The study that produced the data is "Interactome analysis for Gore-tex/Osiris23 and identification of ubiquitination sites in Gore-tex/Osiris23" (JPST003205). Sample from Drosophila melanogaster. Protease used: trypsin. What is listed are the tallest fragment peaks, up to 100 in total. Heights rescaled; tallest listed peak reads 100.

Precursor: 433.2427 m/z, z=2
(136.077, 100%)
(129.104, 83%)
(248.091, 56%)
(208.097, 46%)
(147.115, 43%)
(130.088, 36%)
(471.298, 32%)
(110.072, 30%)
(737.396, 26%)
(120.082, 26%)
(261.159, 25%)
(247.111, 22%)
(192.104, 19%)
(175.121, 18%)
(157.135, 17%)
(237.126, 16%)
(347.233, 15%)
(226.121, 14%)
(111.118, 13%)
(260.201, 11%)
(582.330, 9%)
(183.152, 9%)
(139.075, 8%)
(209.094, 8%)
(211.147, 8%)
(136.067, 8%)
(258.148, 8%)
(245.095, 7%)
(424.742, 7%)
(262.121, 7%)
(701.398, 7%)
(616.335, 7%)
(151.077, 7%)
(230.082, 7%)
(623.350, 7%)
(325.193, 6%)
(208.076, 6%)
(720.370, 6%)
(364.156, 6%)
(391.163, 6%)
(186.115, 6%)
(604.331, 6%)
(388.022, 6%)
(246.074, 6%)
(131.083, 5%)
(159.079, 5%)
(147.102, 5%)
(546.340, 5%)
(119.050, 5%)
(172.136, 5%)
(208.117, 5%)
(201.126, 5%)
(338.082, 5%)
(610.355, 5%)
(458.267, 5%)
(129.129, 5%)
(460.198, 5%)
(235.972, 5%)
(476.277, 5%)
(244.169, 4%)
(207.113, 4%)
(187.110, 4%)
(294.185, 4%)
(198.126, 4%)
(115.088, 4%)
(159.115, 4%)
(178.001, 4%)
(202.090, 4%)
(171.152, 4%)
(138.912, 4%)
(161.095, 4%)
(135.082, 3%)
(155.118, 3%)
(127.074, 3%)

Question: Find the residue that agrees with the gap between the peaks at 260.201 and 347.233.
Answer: It works out to 87.032, which fits serine (S) (residue mass 87.032).

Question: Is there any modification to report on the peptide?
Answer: No modification to report.

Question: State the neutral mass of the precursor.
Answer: That works out to 864.471 Da: (m/z − 1.00728) × 2.

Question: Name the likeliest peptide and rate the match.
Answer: KNFESLK
Confidence in the match: 99%
Other contenders: none

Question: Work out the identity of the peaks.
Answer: imm(F) 120.082, y1-H2O 129.104, y1-NH3 130.088, y1 147.115, b2-NH3 226.121, y2 260.201, y3 347.233, int FES 364.156, precursor-NH3²⁺ 424.742, y4-H2O 458.267, y4 476.277, y5 623.350, y6-NH3 720.370, y6 737.396

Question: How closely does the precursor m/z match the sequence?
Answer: Calculation gives m/z 433.2425, hence an error of +0.4 ppm.

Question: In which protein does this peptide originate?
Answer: Heat shock protein 83 (Gp93, Q9VAY2), residues 603 to 609.

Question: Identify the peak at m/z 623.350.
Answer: Peak m/z 623.350 -> y5: the last 5 residues (FESLK), charge 1+.

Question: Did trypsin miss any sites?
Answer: The enzyme failed to cut after K1, giving a count of 1.